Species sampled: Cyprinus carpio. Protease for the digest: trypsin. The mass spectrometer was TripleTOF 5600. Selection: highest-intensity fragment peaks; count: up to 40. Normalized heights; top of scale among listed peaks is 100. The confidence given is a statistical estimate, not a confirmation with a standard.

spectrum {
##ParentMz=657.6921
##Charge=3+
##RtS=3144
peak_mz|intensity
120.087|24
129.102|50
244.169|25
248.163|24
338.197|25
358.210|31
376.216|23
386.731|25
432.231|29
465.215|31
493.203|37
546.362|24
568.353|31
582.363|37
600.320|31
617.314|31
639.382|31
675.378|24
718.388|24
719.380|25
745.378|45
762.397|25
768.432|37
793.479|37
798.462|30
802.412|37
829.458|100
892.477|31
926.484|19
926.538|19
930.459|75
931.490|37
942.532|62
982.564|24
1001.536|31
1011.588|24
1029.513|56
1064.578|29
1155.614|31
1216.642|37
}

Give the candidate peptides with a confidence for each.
{"RQFANQANVIGPWIQTK": "99%"}

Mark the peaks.
y1-H2O	129.102
y2	248.163
y5^2+	338.197
y3-H2O	358.210
y3	376.216
b3	432.231
b11^2+	600.320
b5	617.314
y5	675.378
b6	745.378
y7	829.458
b8	930.459
y8	942.532
b9	1029.513